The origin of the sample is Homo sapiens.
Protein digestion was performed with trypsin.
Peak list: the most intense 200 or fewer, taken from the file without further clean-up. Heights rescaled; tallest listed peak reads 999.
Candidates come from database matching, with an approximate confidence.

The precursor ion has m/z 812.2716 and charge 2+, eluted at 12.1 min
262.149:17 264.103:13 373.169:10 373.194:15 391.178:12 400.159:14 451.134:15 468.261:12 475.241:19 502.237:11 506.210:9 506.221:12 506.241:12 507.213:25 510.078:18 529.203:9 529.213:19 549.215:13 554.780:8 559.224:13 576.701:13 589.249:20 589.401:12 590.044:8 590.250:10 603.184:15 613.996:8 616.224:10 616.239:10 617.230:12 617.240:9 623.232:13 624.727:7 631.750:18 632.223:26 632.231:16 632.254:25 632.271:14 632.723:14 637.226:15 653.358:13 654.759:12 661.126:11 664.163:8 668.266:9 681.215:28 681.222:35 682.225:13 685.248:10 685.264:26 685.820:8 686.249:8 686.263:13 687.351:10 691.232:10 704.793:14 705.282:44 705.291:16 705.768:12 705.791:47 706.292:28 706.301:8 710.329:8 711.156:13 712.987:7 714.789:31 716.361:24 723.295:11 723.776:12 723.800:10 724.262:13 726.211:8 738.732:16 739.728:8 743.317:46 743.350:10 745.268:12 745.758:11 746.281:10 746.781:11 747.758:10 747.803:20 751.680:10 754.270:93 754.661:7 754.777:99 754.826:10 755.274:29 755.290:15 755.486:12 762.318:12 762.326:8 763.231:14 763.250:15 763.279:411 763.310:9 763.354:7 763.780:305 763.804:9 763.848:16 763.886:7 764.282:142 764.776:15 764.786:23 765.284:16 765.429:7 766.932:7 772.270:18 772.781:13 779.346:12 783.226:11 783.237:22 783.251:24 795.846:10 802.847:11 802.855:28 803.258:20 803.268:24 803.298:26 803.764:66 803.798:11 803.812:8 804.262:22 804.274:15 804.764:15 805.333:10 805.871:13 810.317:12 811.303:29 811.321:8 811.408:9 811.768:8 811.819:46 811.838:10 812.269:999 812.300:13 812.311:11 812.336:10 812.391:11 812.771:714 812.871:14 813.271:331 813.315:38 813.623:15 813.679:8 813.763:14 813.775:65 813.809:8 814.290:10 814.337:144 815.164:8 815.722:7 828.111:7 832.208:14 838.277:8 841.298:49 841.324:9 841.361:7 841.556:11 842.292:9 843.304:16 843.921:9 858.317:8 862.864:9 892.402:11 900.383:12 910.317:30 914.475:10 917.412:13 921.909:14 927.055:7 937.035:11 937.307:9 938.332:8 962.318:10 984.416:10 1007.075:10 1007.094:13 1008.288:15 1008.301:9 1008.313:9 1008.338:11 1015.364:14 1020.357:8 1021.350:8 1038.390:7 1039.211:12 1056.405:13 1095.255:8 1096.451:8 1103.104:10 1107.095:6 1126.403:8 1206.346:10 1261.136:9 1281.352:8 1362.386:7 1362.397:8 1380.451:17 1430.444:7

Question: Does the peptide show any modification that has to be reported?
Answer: Yes, specifically phosphorylation on S6 and phosphorylation on T9.

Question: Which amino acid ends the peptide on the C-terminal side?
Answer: That is lysine (K).

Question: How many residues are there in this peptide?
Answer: Length: 13 residues.

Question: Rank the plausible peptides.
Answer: FDHESS(ph)PGT(ph)DEDK, confident

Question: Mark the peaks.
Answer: p 2+ at 812.269, p-H3PO4 2+ at 763.279, p-H3PO4 2+ 13C at 763.780, p-NH3 2+ at 803.764, y7 at 841.298, y7-H3PO4 at 743.317, y8-H3PO4 at 910.317, y11 2+ at 681.215, b6-H3PO4 at 685.264, p-NH3 2+ 13C at 804.262, b6 at 783.237, y5-H3PO4 at 589.249, p-H2O 2+ at 803.258, b4 at 529.213, y11-H3PO4 2+ at 632.231, y12 2+ at 738.732, p-NH3 2+ 13C2 at 804.764, y8 at 1008.288, b3 at 400.159, b6-H3PO4 13C at 686.263, y3 at 391.178, y5-H3PO4 13C at 590.250, b5 at 616.239, y3-H2O at 373.169, y10-H2O at 1206.346, y4 at 506.210, b8 at 937.307, b11 at 1362.397, y10-H3PO4 at 1126.403, b9-H3PO4 at 1020.357

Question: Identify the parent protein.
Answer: Peptidyl-prolyl cis-trans isomerase G (PPIG, Q13427), residues 740 to 752.